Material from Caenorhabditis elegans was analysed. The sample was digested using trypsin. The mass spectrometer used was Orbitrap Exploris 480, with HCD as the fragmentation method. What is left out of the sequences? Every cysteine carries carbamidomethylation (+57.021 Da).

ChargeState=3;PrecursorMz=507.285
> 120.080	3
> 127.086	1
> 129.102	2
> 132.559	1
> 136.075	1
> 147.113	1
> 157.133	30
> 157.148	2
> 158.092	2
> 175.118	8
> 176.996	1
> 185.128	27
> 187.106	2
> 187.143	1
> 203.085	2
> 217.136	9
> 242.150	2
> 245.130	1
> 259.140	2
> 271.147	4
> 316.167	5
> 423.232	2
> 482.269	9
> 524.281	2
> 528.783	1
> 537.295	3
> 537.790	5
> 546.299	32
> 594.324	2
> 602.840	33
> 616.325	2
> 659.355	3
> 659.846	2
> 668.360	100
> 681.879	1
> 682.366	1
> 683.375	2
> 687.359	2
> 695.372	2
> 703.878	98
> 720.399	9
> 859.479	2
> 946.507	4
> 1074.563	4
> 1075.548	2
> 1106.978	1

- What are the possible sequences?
  1. IAMIQSRPVTFTR: very strong

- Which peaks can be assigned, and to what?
  668.36,y(11)²⁺
703.88,y(12)²⁺
602.84,y(10)²⁺
546.30,y(9)²⁺
157.13,a(2)
185.13,b(2)
217.14,internal-MI-CO
482.27,y(8)²⁺
720.40,y(6)
175.12,y(1)
316.17,b(3)
537.79,y(9)-NH3²⁺
946.51,y(8)-NH3
1074.56,y(9)-NH3
120.08,imm. F
537.30,y(9)-H2O²⁺
659.36,y(11)-H2O²⁺
659.85,y(11)-NH3²⁺
695.37,y(12)-NH3²⁺
524.28,y(4)
423.23,y(3)
859.48,y(7)-NH3
259.14,y(2)-NH3
594.32,y(10)-NH3²⁺
242.15,internal-IQ
158.09,y(1)-NH3
203.09,internal-AM
245.13,internal-MI

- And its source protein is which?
  Vitellogenin-6 (vit-6, P18948), residues 970 to 982.

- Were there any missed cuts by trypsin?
  No.

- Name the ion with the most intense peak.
  The identity of the m/z 668.360 peak is y(11)²⁺: the last 11 residues (MIQSRPVTFTR), charge 2+.